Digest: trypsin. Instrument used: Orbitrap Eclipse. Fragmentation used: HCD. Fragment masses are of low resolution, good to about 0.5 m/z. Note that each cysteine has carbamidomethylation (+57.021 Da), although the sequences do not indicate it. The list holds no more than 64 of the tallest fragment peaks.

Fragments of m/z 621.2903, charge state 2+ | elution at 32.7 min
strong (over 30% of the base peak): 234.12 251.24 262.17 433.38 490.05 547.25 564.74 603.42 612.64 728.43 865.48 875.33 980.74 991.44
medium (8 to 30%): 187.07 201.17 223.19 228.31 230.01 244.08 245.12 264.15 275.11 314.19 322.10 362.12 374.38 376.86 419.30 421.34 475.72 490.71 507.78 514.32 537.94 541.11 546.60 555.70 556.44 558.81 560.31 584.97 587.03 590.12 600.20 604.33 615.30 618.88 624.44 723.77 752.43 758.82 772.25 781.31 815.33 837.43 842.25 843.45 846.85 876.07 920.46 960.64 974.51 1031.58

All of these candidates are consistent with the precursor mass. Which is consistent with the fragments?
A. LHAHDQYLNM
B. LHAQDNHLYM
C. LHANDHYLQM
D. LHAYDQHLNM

(D)

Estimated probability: 0.99
What each peak is: 223.19 a2, 251.24 b2, 264.15 y2, 322.10 b3, 433.38 b7^2+, 490.05 b8^2+, 514.32 y4, 564.74 y9^2+, 600.20 b5, 612.64 p-H2O^2+, 728.43 b6, 865.48 b7, 920.46 y7, 991.44 y8